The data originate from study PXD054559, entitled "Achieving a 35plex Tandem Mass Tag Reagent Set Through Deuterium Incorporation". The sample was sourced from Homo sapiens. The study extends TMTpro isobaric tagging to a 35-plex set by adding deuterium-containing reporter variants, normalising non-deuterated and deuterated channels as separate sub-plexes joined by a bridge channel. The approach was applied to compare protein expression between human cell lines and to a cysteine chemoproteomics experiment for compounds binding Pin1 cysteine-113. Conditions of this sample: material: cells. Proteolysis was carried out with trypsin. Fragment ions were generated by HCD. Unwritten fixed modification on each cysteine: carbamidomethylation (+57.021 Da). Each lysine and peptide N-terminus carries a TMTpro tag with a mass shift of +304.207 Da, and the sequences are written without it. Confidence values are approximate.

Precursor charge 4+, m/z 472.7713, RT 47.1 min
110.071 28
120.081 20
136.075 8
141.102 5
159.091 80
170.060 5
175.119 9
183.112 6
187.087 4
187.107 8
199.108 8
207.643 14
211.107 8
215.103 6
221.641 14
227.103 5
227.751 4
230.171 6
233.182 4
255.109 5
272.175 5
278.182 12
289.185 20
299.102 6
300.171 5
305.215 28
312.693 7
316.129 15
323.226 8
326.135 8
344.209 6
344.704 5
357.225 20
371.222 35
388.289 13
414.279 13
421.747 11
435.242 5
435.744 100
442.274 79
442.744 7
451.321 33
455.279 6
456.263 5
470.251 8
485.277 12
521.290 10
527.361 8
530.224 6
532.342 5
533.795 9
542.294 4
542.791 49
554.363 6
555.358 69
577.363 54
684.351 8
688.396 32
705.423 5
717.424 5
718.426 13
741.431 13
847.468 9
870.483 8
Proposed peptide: HLWEVDVQGS[-18.0106]K
P(correct): 90%
Elemental formula: C74[13C]14H136N18[15N]4O23
Precursor mass error: +3.2 ppm
Explained intensity: 73%
Bonds covered: 9 of 10
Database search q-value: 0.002
Protein: Argininosuccinate lyase (ASL, P04424)
Organism: Homo sapiens
Precursor neutral mass: 1887.056 Da
Ion assignments:
451.321,y1
577.363,y3
289.185,y3^2+
705.423,y4
442.274,b1
221.641,b1^2+
555.358,b2
278.182,b2^2+
741.431,b3
371.222,b3^2+
870.483,b4
435.744,b4^2+
485.277,b5^2+
542.791,b6^2+
688.396,y4-NH3
344.209,y4-H2O^2+
344.704,y4-NH3^2+
414.279,a1
527.361,a2
187.107,VD-CO internal
215.103,VD internal
255.109,QGS[-18.0106] internal
272.175,LW-CO internal
300.171,LW internal
316.129,WE internal
530.224,WEVD internal
110.071,imm. H
159.091,imm. W
305.215,tag ion